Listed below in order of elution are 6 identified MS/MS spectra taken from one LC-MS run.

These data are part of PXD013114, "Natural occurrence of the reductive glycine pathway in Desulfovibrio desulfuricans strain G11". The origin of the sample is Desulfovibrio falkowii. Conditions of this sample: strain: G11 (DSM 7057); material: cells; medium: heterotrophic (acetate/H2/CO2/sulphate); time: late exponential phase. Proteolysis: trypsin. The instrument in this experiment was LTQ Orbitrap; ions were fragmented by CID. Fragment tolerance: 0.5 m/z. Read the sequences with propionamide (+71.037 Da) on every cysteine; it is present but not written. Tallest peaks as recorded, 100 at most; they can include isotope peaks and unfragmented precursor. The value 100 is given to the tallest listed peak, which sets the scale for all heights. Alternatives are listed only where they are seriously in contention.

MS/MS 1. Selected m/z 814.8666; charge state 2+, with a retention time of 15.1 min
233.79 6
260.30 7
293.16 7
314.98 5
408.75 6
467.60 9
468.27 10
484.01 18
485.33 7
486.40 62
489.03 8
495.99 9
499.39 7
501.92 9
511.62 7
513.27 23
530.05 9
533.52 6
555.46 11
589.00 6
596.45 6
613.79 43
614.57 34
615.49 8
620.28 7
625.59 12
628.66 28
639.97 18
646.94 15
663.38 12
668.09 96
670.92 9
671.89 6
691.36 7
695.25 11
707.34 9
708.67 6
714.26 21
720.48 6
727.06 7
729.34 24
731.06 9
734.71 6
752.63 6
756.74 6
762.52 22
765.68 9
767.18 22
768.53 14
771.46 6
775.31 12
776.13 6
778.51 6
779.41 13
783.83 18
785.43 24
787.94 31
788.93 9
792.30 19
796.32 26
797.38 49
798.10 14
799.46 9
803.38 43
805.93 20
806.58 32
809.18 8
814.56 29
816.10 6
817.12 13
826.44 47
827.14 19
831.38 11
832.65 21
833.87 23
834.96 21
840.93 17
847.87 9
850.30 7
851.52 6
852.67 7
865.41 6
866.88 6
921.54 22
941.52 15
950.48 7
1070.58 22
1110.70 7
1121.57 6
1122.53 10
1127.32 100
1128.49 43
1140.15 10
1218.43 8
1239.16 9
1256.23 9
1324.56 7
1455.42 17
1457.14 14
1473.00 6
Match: ATNSKGEDYCVTNR (0.99)
Chemical formula: C65H105N21O26S
Taxon: Desulfovibrio falkowii
Observed mass: 1627.719 Da
Peak assignments: 663.38 y5, 826.44 y6, 941.52 y7, 1070.58 y8, 1127.32 y9, 628.66 y10++, 779.41 y13++, 803.38 b8, 1324.56 y11-H2O, 485.33 b5-NH3, 785.43 b8-H2O, 1122.53 b10-H2O, 805.93 p-H2O++, 1128.49 y9 isotope

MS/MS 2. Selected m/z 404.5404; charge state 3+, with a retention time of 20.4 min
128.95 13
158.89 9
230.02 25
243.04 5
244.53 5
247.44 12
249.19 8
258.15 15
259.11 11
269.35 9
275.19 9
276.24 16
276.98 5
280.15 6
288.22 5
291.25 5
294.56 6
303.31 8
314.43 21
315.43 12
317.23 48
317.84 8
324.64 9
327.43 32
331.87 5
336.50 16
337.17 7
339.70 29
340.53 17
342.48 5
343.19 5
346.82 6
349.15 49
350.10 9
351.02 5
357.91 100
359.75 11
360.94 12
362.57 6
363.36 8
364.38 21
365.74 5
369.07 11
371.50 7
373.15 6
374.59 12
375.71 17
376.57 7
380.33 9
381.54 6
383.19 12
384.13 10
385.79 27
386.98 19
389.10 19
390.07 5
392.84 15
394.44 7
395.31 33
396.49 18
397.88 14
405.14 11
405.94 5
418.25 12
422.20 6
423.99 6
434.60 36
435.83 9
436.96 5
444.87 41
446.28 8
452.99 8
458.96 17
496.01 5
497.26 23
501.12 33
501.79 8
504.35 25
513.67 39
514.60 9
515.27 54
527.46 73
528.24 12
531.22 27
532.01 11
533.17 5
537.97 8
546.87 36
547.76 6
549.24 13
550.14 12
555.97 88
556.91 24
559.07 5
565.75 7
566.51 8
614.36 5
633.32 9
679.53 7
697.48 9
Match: SVHEPM[Oxidation]PTGLK (0.98)
Chemical formula: C52H86N14O17S
Taxon: Desulfovibrio falkowii
Observed mass: 1210.599 Da
Peak assignments: 317.23 y3, 418.25 y4, 515.27 y5, 258.15 y5++, 331.87 y6++, 380.33 y7++, 444.87 y8++, 513.67 y9++, 349.15 b6++, 397.88 b7++

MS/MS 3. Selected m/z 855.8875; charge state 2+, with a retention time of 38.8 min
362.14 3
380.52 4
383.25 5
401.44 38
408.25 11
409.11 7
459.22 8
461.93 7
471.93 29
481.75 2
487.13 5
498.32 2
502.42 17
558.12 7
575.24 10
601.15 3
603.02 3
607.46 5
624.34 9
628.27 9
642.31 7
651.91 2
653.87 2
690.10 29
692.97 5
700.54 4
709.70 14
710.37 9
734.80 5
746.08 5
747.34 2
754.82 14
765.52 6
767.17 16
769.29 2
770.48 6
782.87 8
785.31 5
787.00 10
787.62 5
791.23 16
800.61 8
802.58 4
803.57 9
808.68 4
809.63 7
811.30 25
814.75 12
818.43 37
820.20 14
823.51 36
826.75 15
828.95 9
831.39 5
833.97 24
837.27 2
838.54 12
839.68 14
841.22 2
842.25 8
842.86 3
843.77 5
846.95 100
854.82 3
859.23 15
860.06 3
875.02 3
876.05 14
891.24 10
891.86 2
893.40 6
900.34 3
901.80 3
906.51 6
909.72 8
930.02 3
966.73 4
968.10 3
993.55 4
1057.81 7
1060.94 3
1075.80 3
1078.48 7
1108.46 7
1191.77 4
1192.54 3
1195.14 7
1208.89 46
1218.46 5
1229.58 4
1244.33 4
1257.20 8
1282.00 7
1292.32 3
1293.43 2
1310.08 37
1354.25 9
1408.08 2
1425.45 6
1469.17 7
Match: QIDM[Oxidation]VDSGM[Oxidation]SITPER (0.98)
Chemical formula: C68H115N19O28S2
Taxon: Desulfovibrio falkowii
Observed mass: 1709.760 Da
Peak assignments: 401.44 y3, 502.42 y4, 906.51 y8, 993.55 y9, 383.25 y3-H2O, 700.54 b6-H2O, 1078.48 b10-H2O, 1191.77 b11-H2O, 846.95 p-H2O++

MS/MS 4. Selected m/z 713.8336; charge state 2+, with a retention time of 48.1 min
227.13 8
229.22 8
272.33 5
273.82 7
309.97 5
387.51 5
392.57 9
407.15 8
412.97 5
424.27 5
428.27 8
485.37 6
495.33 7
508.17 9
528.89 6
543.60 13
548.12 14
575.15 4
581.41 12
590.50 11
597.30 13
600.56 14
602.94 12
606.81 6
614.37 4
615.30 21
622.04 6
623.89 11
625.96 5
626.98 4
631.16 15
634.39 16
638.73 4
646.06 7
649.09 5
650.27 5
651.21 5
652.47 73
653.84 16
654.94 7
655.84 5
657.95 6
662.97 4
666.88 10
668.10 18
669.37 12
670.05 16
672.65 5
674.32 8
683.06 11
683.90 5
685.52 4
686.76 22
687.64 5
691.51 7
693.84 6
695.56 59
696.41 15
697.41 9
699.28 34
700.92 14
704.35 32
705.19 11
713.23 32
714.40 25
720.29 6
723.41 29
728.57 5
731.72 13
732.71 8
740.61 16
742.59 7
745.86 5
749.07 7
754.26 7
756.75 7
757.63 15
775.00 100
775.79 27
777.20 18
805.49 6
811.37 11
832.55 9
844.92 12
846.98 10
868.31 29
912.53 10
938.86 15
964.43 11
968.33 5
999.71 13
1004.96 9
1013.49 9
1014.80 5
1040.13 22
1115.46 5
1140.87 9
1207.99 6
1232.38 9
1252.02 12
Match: TDMDQIAPPADPR (0.95)
Chemical formula: C59H95N17O22S
Taxon: Desulfovibrio falkowii
Observed mass: 1425.653 Da
Peak assignments: 272.33 y2, 652.47 y6, 723.41 y7, 964.43 y9, 704.35 b6, 634.39 y6-H2O

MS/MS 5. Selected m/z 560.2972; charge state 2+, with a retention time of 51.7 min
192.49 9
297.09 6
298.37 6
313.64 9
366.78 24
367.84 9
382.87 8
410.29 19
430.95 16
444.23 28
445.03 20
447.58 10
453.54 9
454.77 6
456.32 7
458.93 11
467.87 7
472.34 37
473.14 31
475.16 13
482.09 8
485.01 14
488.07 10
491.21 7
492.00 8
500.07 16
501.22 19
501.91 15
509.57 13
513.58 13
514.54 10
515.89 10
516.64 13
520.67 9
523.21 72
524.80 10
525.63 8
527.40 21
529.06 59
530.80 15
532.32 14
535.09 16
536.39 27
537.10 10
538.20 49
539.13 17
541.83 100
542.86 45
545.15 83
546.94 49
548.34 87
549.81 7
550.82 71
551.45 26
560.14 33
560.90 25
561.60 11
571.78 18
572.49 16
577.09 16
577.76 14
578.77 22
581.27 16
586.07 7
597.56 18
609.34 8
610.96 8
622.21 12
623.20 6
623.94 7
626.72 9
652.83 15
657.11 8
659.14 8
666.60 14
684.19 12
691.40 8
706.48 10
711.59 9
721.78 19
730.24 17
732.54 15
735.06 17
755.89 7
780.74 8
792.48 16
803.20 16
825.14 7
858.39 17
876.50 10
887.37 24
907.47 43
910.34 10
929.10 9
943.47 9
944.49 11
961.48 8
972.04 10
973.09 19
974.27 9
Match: IVDMLSAQSR (0.90)
Chemical formula: C46H82N14O16S
Taxon: Desulfovibrio falkowii
Observed mass: 1118.580 Da
Peak assignments: 548.34 y5, 792.48 y7, 907.47 y8, 730.24 b7, 858.39 b8, 444.23 y4-NH3, 550.82 p-H2O++

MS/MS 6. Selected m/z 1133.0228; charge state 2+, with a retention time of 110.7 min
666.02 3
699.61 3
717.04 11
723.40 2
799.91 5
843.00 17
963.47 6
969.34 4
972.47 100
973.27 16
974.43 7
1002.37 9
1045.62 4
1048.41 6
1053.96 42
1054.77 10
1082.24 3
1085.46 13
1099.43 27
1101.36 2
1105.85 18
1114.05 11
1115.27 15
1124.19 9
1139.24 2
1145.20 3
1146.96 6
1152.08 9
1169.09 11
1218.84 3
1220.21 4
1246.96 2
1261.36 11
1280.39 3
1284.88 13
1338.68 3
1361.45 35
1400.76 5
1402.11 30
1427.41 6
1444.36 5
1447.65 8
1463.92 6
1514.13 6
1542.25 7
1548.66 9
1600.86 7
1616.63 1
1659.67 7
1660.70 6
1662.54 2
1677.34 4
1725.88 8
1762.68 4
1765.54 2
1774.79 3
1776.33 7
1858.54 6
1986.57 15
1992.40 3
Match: SAYPGQITSNMFCAGYLEGGK (0.90)
Chemical formula: C99H149N25O32S2
Taxon: Bos taurus
Observed mass: 2264.031 Da
Peak assignments: 723.40 y7, 1115.27 y10, 1447.65 y13, 1548.66 y14, 972.47 y18++, 1053.96 y19++, 717.04 b7, 1762.68 b16, 963.47 y18-H2O++, 1002.37 b10-NH3, 1280.39 b12-NH3, 1986.57 b18-H2O, 1124.19 p-H2O++